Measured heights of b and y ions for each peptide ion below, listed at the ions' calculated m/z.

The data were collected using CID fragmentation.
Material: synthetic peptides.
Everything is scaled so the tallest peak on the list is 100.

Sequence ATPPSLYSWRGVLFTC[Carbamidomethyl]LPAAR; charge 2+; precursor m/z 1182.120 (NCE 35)
1096.078: 100 y19++
1204.651: 60 y11
1048.561: 34 y9
935.477: 20 y8
999.025: 19 y17++
955.509: 16 y16++
788.408: 15 y7
788.420: 15 b14++
1147.629: 15 y10
1949.994: 12 b17
687.361: 12 y6
1146.602: 11 y20++
1059.546: 10 b19++
817.409: 10 b8
817.435: 10 y14++
1047.551: 10 y18++
414.246: 9 y4
1315.679: 9 b12
773.919: 8 y13++
1575.832: 8 b14
1428.763: 7 b13
1003.488: 7 b9
527.330: 6 y5
898.967: 6 y15++
918.959: 5 b16++
1676.880: 5 b15
730.377: 4 b7
1095.064: 4 b20++
975.501: 4 b17++
1216.611: 3 b11
1633.863: 3 y14
1836.910: 3 b16
1360.752: 3 y12
658.343: 2 b12++
567.314: 2 b6
602.829: 2 y11++
367.198: 2 b4
1546.831: 1 y13
454.230: 1 b5
680.880: 1 y12++
574.318: 1 y10++
580.298: 1 b10++
1796.927: 1 y15

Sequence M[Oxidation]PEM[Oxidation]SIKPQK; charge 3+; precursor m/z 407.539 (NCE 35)
537.287: 100 y9++
537.752: 89 b9++
488.760: 44 y8++
372.224: 31 y3
424.239: 31 y7++
425.196: 12 b7++
500.319: 12 y4
250.663: 11 y4++
374.138: 10 b3
307.205: 7 y5++
147.113: 7 y1
245.095: 5 b2
521.173: 4 b4
721.290: 4 b6
608.205: 3 b5
186.616: 2 y3++
700.435: 2 y6
613.403: 1 y5
847.471: 1 y7
849.384: 1 b7
275.171: 1 y2
946.437: 1 b8
138.089: 1 y2++
976.513: 1 y8

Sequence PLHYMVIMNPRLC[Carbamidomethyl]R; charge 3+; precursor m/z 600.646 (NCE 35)
726.867: 100 y11++
795.397: 61 y12++
645.336: 51 y10++
579.815: 18 y9++
348.203: 11 b3
473.739: 9 y7++
511.266: 8 b4
733.394: 6 b12++
642.307: 5 b5
408.219: 5 y6++
493.254: 4 b8++
211.144: 4 b2
741.375: 4 b6
815.430: 3 y6
851.939: 3 y13++
550.275: 3 b9++
854.459: 3 b7
813.409: 2 b13++
985.500: 2 b8
701.388: 2 y5
256.137: 2 b4++
175.119: 2 y1
351.197: 2 y5++
448.234: 1 y3
371.191: 1 b6++
946.471: 1 y7
1059.555: 1 y8
1099.543: 1 b9
335.150: 1 y2
224.620: 1 y3++
604.335: 1 y4
1158.623: 1 y9

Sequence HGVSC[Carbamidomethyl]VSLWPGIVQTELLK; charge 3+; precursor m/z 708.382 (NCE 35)
549.332: 100 y10++
1097.656: 54 y10
1026.483: 49 b9
840.403: 41 b8
513.745: 40 b9++
989.017: 23 b18++
647.324: 20 b12++
642.372: 19 y11++
811.411: 16 b15++
696.858: 14 b13++
830.498: 14 y7
932.475: 10 b17++
731.430: 7 y6
502.324: 7 y4
603.371: 6 y5
562.271: 5 b10++
1000.604: 5 y9
590.782: 5 b11++
640.287: 5 b6
875.933: 4 b16++
760.888: 4 b14++
943.582: 3 y8
1283.736: 3 y11
727.319: 3 b7
541.219: 2 b5
373.281: 2 y3
420.705: 2 b8++
742.430: 2 y13++
294.156: 1 b3
415.753: 1 y7++
1180.557: 1 b11
915.495: 1 y16++
1293.641: 1 b12
472.295: 1 y8++
500.806: 1 y9++
260.197: 1 y2
791.964: 1 y14++
364.163: 1 b7++
993.540: 1 y18++
320.647: 1 b6++
381.188: 1 b4
302.189: 1 y5++
1392.709: 1 b13
1123.535: 1 b10
366.219: 1 y6++
271.113: 1 b5++
1520.768: 1 b14
1483.852: 1 y13

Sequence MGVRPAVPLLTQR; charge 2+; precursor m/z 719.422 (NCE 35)
994.604: 100 y9
711.397: 95 b7
444.239: 28 b4
727.446: 23 y6
1034.618: 19 b10
921.534: 13 b9
1263.724: 12 b12
1135.666: 9 b11
404.729: 5 b8++
826.515: 4 y7
625.391: 4 y11++
288.138: 4 b3
575.856: 4 y10++
897.552: 4 y8
517.309: 3 y4
568.336: 3 b11++
612.329: 3 b6
632.366: 3 b12++
303.178: 3 y2
630.393: 2 y5
808.450: 2 b8
413.761: 1 y7++
461.271: 1 b9++
541.292: 1 b5
1249.774: 1 y11
449.279: 1 y8++
356.202: 1 b7++
364.227: 1 y6++
1306.795: 1 y12
1150.705: 1 y10